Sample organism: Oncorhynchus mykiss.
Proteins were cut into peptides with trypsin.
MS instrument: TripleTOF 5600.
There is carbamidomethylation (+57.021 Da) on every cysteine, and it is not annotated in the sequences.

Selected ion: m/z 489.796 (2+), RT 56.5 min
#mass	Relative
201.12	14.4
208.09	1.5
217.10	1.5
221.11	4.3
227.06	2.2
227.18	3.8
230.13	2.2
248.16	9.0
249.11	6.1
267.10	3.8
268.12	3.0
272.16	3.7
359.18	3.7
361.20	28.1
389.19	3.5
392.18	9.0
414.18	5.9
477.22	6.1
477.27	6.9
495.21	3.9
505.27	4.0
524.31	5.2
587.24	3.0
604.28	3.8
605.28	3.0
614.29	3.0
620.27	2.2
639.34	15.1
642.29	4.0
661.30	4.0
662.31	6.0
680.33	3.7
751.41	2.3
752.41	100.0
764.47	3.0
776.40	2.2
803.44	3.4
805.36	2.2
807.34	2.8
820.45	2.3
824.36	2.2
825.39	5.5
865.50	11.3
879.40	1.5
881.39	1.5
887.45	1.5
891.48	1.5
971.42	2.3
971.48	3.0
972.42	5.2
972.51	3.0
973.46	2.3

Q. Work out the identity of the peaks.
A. y(2) = 248.16, y(4) = 524.31, y(5) = 639.34, y(6) = 752.41, y(7) = 865.50, b(2) = 227.18

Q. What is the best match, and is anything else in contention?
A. IILDYITK (confidence 0.98)
Probably mixed in: DLEHFYGQDWR [z=3] - y(2) = 361.20, y(4) = 604.28, b(5) = 642.29, y(5) = 661.30, b(6) = 805.36